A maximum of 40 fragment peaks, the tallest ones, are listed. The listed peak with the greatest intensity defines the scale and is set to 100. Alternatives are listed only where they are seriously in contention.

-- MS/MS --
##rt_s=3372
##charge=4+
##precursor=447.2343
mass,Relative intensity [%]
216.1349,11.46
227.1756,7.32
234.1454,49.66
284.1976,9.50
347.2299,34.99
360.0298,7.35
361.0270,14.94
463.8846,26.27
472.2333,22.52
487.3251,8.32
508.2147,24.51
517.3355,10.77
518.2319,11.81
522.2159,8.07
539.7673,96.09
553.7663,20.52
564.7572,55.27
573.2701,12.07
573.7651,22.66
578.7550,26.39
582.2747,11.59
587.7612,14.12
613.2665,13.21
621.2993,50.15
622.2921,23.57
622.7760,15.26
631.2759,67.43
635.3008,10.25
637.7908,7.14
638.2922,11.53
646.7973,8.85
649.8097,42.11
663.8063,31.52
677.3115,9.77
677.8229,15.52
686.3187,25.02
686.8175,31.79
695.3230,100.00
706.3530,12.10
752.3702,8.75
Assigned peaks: y2-H2O (216.1349); y2 (234.1454); b3 (284.1976); y3 (347.2299); y5 (517.3355); y11-H2O(2+) (637.7908); y11(2+) (646.7973); y12-H2O(2+) (686.3187); y12-H2O(2+)+i (686.8175); y12(2+) (695.3230)
Potential peptides:
* GLIIPEQGPYYGILSK with a calcium ion in place of two protons (+37.947 Da); the site is not settled - 40%
* another sequence or form - 60%

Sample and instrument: Sample from Galleria mellonella. Conditions of this sample: material: saliva; time: larva; medium: beeswax. Enzyme used for proteolysis: trypsin. For these measurements the instrument was Q Exactive HF.